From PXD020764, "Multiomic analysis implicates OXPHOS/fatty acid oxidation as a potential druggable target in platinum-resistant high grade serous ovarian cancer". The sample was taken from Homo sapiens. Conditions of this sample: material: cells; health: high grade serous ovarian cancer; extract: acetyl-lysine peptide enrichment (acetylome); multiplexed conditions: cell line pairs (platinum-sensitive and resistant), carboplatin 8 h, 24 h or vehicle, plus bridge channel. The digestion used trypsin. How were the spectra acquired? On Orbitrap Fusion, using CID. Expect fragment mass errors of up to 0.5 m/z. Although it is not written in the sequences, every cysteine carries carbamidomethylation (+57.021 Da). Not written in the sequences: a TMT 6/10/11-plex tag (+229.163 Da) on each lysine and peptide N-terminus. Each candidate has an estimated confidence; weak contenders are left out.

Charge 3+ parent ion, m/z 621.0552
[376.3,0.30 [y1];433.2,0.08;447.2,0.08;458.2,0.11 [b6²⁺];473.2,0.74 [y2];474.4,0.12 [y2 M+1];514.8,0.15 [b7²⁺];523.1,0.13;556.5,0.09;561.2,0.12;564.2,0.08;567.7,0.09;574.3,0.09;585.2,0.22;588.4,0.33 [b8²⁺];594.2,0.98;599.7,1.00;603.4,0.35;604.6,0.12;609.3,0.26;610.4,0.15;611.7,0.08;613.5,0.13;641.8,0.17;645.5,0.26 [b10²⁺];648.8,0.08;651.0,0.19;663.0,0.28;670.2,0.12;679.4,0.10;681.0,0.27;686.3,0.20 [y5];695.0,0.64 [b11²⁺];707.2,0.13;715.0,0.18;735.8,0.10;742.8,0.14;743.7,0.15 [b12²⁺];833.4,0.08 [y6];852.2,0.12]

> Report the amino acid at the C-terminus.
Lysine (K)

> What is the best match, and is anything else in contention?
RGVLLM[Oxidation]LFGGVPK (confident, 99%)

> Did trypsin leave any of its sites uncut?
Missed cleavages: 1; C-terminal to R1.

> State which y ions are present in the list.
y1, y2, y5 and y6.